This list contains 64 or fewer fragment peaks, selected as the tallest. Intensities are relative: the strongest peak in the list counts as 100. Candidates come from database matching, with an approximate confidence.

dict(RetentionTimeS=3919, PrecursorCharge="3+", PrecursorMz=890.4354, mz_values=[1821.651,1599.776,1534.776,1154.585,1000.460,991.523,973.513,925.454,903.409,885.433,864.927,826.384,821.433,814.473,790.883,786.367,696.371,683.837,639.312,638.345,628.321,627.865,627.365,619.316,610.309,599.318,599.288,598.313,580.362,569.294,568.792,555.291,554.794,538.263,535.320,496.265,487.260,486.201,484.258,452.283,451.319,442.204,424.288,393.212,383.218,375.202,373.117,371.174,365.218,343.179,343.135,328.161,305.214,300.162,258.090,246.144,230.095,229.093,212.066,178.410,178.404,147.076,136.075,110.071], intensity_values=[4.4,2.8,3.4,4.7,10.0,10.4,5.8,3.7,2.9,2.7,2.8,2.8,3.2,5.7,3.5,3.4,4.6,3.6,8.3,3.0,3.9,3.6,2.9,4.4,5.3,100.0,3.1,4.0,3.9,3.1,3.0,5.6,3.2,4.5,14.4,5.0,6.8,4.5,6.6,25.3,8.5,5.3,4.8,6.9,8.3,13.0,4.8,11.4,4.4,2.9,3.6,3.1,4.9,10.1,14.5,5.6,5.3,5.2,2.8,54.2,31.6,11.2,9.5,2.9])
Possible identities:
- [TMTpro]-FM[Oxidation]PPPTYTEVDPC[Carbamidomethyl]ILNNNVQ | fairly confident, 90%
Elemental formula: C112[13C]7H182N26[15N]2O37S2 | Precursor mass error: +0.2 ppm | Share of listed intensity explained: 46% | Bond coverage: 7 of 19 | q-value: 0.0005 | Observed mass: 2668.284 Da
Peak labels:
y1	147.076
y2	246.144
b1	452.283
b2	599.318
b3	696.371
b6	991.523
b7	1154.585
b2-64	535.320
b6-18	973.513
b11-64	1534.776
a1	424.288
int NNV	328.161
int NNN	343.135
int PC[Carbamidomethyl]I	371.174
int DPC[Carbamidomethyl]	373.117
int PPPT	393.212
int NNNV	442.204
int PC[Carbamidomethyl]IL	484.258
int DPC[Carbamidomethyl]I	486.201
immonium Y	136.075
whole tag	305.214

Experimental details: Sample origin: Homo sapiens. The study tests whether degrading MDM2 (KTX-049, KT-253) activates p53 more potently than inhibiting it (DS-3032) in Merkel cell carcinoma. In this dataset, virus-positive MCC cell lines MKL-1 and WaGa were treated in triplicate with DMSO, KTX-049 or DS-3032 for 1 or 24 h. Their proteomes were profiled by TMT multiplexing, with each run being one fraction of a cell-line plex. Digestion enzyme: trypsin. Fragmentation: HCD; instrument: Orbitrap Fusion Lumos.